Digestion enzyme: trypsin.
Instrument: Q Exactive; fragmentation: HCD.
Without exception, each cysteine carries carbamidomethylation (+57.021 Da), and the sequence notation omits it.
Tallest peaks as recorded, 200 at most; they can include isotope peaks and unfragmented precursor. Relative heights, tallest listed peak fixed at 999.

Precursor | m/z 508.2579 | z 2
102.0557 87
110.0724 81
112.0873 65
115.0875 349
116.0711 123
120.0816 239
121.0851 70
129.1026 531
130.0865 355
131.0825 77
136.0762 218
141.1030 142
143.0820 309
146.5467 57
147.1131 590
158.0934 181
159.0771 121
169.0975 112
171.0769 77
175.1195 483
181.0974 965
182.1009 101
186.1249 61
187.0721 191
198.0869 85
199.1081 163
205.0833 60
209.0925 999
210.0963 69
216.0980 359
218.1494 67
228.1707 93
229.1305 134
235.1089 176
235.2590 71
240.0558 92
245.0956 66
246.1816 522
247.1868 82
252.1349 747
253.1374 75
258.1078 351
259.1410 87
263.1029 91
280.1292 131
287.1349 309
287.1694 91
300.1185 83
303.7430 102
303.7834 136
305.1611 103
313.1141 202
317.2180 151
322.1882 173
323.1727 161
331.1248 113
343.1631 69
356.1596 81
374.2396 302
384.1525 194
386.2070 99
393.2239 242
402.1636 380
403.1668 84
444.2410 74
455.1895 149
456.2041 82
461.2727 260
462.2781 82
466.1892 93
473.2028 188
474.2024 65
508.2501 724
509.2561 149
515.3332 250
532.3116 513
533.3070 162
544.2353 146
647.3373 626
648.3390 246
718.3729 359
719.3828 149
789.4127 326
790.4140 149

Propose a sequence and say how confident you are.
EPAADASGAVK 0.99

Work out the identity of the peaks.
a1 = 102.0557, y1-H2O = 129.1026, y1-NH3 = 130.0865, y1 = 147.1131, int ASG-H2O = 198.0869, a2 = 199.1081, b2-H2O = 209.0925, b2-H2O M+1 = 210.0963, int ASG = 216.0980, y2-H2O = 228.1707, y2 = 246.1816, y2 M+1 = 247.1868, int AAD = 258.1078, b3-H2O = 280.1292, int ASGA = 287.1349, y3 = 317.2180, int DASG = 331.1248, y4 = 374.2396, y9-H2O²⁺ = 386.2070, y5-NH3 = 444.2410, y5 = 461.2727, y5 M+1 = 462.2781, b5-H2O = 466.1892, y6 = 532.3116, y7 = 647.3373, y7 M+1 = 648.3390, y8 = 718.3729, y8 M+1 = 719.3828, y9 = 789.4127, y9 M+1 = 790.4140

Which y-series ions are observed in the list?
y1, y2, y3, y4, y5, y6, y7, y8 and y9.